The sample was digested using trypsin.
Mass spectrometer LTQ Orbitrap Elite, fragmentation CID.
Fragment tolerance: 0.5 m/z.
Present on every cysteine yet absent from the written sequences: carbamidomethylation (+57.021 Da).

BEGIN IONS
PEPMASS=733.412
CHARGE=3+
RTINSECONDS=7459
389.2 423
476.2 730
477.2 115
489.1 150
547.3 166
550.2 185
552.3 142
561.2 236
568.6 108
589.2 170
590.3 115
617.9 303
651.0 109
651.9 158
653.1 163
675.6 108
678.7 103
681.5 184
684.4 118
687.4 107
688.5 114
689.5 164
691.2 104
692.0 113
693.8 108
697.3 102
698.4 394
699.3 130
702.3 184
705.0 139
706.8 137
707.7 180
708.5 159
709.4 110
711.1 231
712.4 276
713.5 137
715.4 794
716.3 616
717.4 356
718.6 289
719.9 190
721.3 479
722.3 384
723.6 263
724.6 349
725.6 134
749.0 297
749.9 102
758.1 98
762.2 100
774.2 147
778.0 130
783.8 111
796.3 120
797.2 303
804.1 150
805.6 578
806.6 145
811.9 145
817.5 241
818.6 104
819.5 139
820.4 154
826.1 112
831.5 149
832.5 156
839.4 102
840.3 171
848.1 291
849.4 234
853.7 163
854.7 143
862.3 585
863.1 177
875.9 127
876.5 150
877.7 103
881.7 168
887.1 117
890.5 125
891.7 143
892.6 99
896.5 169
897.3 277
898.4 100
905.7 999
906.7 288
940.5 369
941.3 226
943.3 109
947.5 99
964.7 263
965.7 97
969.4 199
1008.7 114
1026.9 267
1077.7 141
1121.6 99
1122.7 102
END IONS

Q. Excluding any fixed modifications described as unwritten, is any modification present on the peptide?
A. No, there is none to report.

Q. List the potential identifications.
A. VSVAGHSLGSLILFDILSNQK
Certainty: confident, 99%

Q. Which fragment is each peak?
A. 389.2 -> y3; 476.2 -> y4; 477.2 -> y4+i; 617.9 -> b13²⁺; 702.3 -> y6; 724.6 -> y13²⁺; 749.0 -> b15²⁺; 805.6 -> b16²⁺; 817.5 -> y7; 818.6 -> y7+i; 862.3 -> b17²⁺; 905.7 -> b18²⁺; 964.7 -> y8; 965.7 -> y8+i; 1008.7 -> b11; 1077.7 -> y9; 1121.6 -> b12

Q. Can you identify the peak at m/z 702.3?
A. The peak at m/z 702.3 is y6: the last 6 residues (ILSNQK), charge 1+.